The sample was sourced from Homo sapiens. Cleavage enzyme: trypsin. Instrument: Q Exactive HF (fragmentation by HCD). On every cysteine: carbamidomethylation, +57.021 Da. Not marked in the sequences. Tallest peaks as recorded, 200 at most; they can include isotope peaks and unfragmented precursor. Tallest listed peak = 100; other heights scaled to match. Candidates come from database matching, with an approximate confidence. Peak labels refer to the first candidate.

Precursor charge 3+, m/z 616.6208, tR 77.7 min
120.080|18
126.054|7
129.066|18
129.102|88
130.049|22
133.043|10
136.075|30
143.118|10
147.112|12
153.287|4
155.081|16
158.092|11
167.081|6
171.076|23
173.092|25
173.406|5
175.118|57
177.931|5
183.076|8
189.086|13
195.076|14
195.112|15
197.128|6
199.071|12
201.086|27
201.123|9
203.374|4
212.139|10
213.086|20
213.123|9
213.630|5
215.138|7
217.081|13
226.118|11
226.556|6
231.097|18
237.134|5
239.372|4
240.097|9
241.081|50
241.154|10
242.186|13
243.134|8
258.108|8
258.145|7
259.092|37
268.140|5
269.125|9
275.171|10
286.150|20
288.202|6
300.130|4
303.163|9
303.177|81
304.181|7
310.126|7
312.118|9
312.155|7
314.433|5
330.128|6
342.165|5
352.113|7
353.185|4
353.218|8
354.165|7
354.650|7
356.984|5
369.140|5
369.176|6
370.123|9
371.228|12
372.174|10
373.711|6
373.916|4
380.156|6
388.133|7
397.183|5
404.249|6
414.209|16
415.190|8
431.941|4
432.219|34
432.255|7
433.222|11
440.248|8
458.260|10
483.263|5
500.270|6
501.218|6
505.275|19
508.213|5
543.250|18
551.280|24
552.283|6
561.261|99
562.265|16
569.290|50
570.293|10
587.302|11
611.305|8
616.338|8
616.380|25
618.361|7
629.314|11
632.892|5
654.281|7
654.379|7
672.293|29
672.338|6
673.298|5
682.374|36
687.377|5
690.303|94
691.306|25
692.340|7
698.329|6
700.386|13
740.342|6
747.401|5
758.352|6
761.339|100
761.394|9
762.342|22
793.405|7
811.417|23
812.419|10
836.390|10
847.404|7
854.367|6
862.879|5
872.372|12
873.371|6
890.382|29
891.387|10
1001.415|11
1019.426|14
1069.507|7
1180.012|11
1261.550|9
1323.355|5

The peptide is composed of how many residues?
15 residues.

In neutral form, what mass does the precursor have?
1846.841 Da = 3 × (m/z − 1.00728).

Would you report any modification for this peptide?
No, none.

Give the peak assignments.
175.118 (y1), 303.177 (y2), 432.219 (y3), 561.261 (y4), 690.303 (y5), 761.339 (y6), 890.382 (y7), 1019.426 (y8), 1261.550 (y10), 217.081 (b2), 458.260 (b4), 587.302 (b5), 700.386 (b6), 158.092 (y1-NH3), 286.150 (y2-NH3), 414.209 (y3-H2O), 415.190 (y3-NH3), 543.250 (y4-H2O), 672.293 (y5-H2O), 872.372 (y7-H2O), 1001.415 (y8-H2O), 199.071 (b2-H2O), 312.155 (b3-H2O), 440.248 (b4-H2O), 569.290 (b5-H2O), 682.374 (b6-H2O), 811.417 (b7-H2O), 1069.507 (b9-H2O), 189.086 (a2), 173.092 (internal EA-CO), 183.076 (internal EA-H2O), 201.086 (internal EA), 201.123 (internal SL), 215.138 (internal EL-CO), 231.097 (internal EE-CO), 240.097 (internal EQ-H2O), 241.081 (internal EE-H2O), 242.186 (internal LK), 243.134 (internal EL), 258.108 (internal EQ), 258.145 (internal KE), 259.092 (internal EE), 312.118 (internal EEA-H2O), 330.128 (internal EEA), 353.218 (internal LKE-H2O), 354.165 (internal ELE-H2O), 370.123 (internal EEE-H2O), 371.228 (internal LKE), 372.174 (internal ELE), 388.133 (internal EEE), 500.270 (internal KELE), 501.218 (internal ELEE), 304.181 (y2 M+1), 433.222 (y3 M+1), 562.265 (y4 M+1), 570.293 (b5-H2O M+1), 673.298 (y5-H2O M+1), 691.306 (y5 M+1), 762.342 (y6 M+1), 812.419 (b7-H2O M+1), 873.371 (y7-H2O M+1), 891.387 (y7 M+1)

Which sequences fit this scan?
ESLKELEEEAEEEQR
Estimated confidence: 99%
Other candidates: none

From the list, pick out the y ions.
y1, y2, y3, y4, y5, y6, y7, y8 and y10.

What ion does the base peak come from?
m/z: 761.339 | Ion: y6 | Description: the last 6 residues (AEEEQR), charge 1+